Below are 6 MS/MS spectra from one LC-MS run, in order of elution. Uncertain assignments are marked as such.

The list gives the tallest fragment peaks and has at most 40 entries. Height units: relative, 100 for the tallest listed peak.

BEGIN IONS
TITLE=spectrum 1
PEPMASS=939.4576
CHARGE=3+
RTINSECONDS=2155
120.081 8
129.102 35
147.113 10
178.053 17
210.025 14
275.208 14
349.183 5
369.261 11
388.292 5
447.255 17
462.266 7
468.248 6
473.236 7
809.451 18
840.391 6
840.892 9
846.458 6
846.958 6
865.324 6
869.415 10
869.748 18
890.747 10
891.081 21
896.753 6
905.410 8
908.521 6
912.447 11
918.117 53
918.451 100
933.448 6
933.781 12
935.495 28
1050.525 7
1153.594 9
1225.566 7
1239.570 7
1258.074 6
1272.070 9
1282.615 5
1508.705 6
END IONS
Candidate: LVRPEVDVM[+15.9949]C[+57.0215]TAFHDNEETFLKK + a sodium ion in place of a proton (+21.982 Da) (site open) - 0.40
Ion assignments:
| m/z | ion |
|---|---|
| 120.081 | immonium F |
| 129.102 | y(1)-H2O+ |
| 147.113 | y(1)+ |
| 275.208 | y(2)+ |
| 369.261 | b(3)+ |
| 388.292 | y(3)+ |
| 809.451 | b(7)+ |
| 908.521 | b(8)+ |
| 918.117 | p-CH4SO+++ |
| 918.451 | p-CH4SO+++ 13C |
| 933.448 | p-H2O+++ |
| 933.781 | p-NH3+++ |
| 1282.615 | y(10)+ |

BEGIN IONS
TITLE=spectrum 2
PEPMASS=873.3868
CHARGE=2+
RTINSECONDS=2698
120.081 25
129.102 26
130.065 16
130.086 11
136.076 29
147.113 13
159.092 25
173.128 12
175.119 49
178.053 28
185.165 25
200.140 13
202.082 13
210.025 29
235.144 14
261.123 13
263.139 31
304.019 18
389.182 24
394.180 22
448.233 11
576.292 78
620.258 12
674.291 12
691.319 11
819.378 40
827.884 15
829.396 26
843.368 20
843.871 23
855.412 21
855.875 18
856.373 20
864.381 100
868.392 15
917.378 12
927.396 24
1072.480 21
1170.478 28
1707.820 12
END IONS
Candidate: YVMLPVADQDQC[+57.0215]IR plus a calcium ion in place of two protons (+37.947 Da), site not determined - 0.90
Species: Homo sapiens
Ion assignments:
| m/z | ion |
|---|---|
| 136.076 | immonium Y |
| 175.119 | y(1)+ |
| 235.144 | a(2)+ |
| 263.139 | b(2)+ |
| 394.180 | b(3)+ |
| 448.233 | y(3)+ |
| 576.292 | y(4)+ |
| 620.258 | y(10)++ |
| 674.291 | y(5)-NH3+ |
| 691.319 | y(5)+ |
| 819.378 | y(6)+ |
| 864.381 | p-H2O++ |
| 927.396 | b(8)+ |
| 1170.478 | b(10)+ |

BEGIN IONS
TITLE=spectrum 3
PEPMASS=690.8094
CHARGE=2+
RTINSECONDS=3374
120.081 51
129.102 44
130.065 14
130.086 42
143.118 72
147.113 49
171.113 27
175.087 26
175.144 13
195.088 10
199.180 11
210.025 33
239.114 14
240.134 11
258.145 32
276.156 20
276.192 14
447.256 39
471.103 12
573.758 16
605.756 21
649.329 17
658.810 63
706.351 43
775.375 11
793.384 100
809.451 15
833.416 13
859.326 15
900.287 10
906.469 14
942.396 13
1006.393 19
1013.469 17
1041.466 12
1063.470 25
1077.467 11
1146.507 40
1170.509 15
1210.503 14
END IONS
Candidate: AVM[+15.9949]DDFAAFVEK, carrying a sodium ion in place of a proton (+21.982 Da) at an undetermined site - 0.90
Species: Homo sapiens
Ion assignments:
| m/z | ion |
|---|---|
| 120.081 | immonium F |
| 129.102 | y(1)-H2O+ |
| 130.086 | y(1)-NH3+ |
| 143.118 | a(2)+ |
| 147.113 | y(1)+ |
| 171.113 | b(2)+ |
| 258.145 | y(2)-H2O+ |
| 276.156 | y(2)+ |
| 573.758 | y(10)-CH4SO++ |
| 605.756 | y(10)++ |
| 658.810 | p-CH4SO++ |
| 859.326 | b(8)+ |
| 942.396 | b(9)-CH4SO+ |
| 1006.393 | b(9)+ |
| 1041.466 | b(10)-CH4SO+ |
| 1063.470 | y(9)+ |
| 1146.507 | y(10)-CH4SO+ |
| 1170.509 | b(11)-CH4SO+ |
| 1210.503 | y(10)+ |

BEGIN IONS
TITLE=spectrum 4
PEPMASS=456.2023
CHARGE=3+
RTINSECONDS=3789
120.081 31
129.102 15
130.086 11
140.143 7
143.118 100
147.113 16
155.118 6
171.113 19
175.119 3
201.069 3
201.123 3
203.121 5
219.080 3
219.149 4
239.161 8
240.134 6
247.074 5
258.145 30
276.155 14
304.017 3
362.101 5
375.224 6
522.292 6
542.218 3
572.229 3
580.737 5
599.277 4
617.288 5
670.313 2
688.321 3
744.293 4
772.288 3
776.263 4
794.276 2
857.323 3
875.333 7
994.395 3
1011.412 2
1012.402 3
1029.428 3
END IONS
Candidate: unidentified

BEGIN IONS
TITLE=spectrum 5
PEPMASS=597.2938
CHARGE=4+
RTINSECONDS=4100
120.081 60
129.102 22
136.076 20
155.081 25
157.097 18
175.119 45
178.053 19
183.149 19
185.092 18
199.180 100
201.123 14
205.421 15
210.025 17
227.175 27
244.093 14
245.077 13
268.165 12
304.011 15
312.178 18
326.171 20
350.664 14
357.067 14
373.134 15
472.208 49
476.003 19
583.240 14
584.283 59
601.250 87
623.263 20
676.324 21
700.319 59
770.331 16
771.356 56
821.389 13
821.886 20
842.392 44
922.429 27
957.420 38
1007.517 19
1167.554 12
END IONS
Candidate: LLQDEFPGIPSPLDAAVEC[+57.0215]HR, carrying a sodium ion in place of a proton (+21.982 Da) at an undetermined site - 0.90
Species: Homo sapiens
Ion assignments:
| m/z | ion |
|---|---|
| 120.081 | immonium F |
| 155.081 | internal PG |
| 157.097 | internal PS-CO |
| 175.119 | y(1)+ |
| 185.092 | internal PS |
| 199.180 | a(2)+ |
| 227.175 | b(2)+ |
| 244.093 | internal QD |
| 268.165 | internal PGI |
| 312.178 | y(2)+ |
| 326.171 | internal PLD |
| 350.664 | y(5)++ |
| 472.208 | y(3)+ |
| 583.240 | y(4)-H2O+ |
| 584.283 | y(10)++ |
| 601.250 | y(4)+ |
| 676.324 | y(12)++ |
| 700.319 | y(5)+ |
| 771.356 | y(6)+ |
| 842.392 | y(7)+ |
| 922.429 | b(8)+ |
| 957.420 | y(8)+ |
| 1167.554 | y(10)+ |

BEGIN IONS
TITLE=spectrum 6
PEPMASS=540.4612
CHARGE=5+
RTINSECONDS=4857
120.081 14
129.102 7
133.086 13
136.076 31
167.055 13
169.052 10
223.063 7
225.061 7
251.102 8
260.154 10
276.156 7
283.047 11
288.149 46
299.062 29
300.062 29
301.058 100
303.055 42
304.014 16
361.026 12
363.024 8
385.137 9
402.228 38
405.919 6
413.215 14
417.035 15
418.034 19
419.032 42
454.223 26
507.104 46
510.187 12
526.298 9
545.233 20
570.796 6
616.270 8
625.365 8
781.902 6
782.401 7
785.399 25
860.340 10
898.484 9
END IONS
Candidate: RMPC[+57.0215]AEDYLSVVLNQLC[+57.0215]VLHEK plus an aluminium ion in place of three protons (+23.958 Da), site not determined - 0.90
Species: Homo sapiens
Ion assignments:
| m/z | ion |
|---|---|
| 129.102 | y(1)-H2O+ |
| 136.076 | immonium Y |
| 260.154 | a(2)+ |
| 276.156 | y(2)+ |
| 288.149 | b(2)+ |
| 385.137 | b(6)++ |
| 413.215 | y(3)+ |
| 526.298 | y(4)+ |
| 545.233 | b(4)+ |
| 570.796 | y(9)++ |
| 616.270 | b(5)+ |
| 625.365 | y(5)+ |
| 785.399 | y(6)+ |
| 898.484 | y(7)+ |

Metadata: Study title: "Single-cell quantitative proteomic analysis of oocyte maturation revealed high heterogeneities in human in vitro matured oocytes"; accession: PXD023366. organism=Homo sapiens. Conditions of this sample: material: oocyte (single cell); time: metaphase II; treatment: in vitro maturation. Protein cleavage by trypsin. Instrument: Q Exactive HF, HCD.